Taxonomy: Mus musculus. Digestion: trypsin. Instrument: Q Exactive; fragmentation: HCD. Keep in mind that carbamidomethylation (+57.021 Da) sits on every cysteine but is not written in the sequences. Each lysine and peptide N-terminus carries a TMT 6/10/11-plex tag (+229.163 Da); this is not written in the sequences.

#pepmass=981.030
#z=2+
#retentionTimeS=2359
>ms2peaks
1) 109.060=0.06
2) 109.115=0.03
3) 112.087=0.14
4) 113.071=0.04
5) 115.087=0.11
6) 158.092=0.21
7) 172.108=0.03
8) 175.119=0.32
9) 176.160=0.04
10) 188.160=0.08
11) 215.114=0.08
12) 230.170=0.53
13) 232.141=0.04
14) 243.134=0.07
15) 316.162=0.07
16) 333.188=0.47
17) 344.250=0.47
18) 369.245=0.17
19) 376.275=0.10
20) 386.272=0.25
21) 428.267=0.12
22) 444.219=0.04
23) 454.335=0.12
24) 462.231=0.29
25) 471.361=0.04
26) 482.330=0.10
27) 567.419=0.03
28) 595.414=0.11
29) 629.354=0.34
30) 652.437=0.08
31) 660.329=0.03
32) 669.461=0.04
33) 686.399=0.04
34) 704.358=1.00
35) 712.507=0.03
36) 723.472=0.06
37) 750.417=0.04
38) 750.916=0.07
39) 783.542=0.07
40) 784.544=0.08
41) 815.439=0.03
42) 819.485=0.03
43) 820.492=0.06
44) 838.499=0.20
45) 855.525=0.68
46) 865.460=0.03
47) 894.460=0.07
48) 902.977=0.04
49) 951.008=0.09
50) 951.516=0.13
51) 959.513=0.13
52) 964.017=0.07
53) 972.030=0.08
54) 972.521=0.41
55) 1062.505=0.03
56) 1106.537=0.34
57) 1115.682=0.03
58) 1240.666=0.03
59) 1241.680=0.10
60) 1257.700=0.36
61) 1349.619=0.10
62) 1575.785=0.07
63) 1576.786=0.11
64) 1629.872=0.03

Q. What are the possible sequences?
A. RILGADTSVDLEETGR (secure, 99%)

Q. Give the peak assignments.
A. 704.36 [y6], 855.53 [b6], 230.17 [cleaved tag], 333.19 [y3], 972.52 [parent-NH3^2], 1257.70 [b10], 629.35 [b10^2], 1106.54 [y10], 175.12 [y1], 462.23 [y4], 386.27 [b1], 158.09 [y1-NH3], 838.50 [b6-NH3], 112.09 [imm. R-NH3], 595.41 [b3-NH3], 1576.79 [y15+i], 482.33 [b2-NH3], 1349.62 [y13], 215.11 [y2-NH3], 972.03 [parent-H2O^2], 652.44 [b4-NH3], 1575.79 [y15], 316.16 [y3-NH3], 243.13 [int. LE], 750.92 [b12^2+i], 723.47 [b5-NH3], 471.36 [a2], 444.22 [y4-H2O], 750.42 [b12^2], 232.14 [y2], 669.46 [b4], 1240.67 [b10-NH3], 865.46 [b14^2]

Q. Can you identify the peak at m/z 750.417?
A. m/z 750.417 is identified as b12^2, representing the first 12 residues (RILGADTSVDLE), charge 2+.

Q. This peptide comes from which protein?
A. ATP synthase F(1) complex subunit alpha, mitochondrial (Atp5f1a, Q03265), residues 58 to 73.